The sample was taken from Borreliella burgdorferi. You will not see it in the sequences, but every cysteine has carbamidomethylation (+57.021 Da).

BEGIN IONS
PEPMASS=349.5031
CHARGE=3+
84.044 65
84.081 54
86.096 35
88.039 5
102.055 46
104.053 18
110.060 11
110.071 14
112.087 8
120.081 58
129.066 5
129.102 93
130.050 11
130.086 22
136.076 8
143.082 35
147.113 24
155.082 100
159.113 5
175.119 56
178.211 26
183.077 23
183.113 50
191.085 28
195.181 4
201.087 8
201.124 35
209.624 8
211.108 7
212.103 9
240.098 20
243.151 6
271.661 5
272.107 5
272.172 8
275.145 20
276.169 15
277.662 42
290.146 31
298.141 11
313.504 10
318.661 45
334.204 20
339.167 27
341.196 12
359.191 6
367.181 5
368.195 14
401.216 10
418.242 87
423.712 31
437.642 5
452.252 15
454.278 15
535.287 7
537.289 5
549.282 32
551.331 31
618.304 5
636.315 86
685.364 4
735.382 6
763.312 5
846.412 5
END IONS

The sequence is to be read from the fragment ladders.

Neutral precursor mass: 1045.487 Da, from m/z 349.5031 at charge 3+.

y ladder, read from the C-terminal end, beginning with water plus a proton (19.018):
y1 175.119: +156.101 = R
y2 290.146: +115.027 = D
y3 418.242: +128.096 = K
y4 549.282: +131.040 = M
y5 636.315: +87.033 = S
y6 735.382: +99.067 = V
Last y ion to MH+: 311.11 = a gap that this step does not resolve

So far the sequence reads [gap 311.11]VSMKDR, with masses in place of the unread parts.

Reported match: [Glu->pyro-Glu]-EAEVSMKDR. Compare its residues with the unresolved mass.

- [Glu->pyro-Glu]-EAE: calculated 311.112, observed 311.11
Peptide mass: 1045.486 Da (calculated).

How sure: firm
Ions assigned:
155.082	a2+
418.242	y3+
636.315	y5+
84.044	a1+
175.119	y1+
84.081	Imm-K-NH3
102.055	Imm-E
318.661	y5++
549.282	y4+
423.712	y7-H2O++
290.146	y2+
183.077	b2+
275.145	y4++
104.053	Imm-M
368.195	y6++
401.216	y3-NH3+
112.087	Imm-R-NH3
201.087	internal AE
209.624	y3++
735.382	y6+
359.191	y6-H2O++
618.304	y5-H2O+
88.039	Imm-D
846.412	y7-H2O+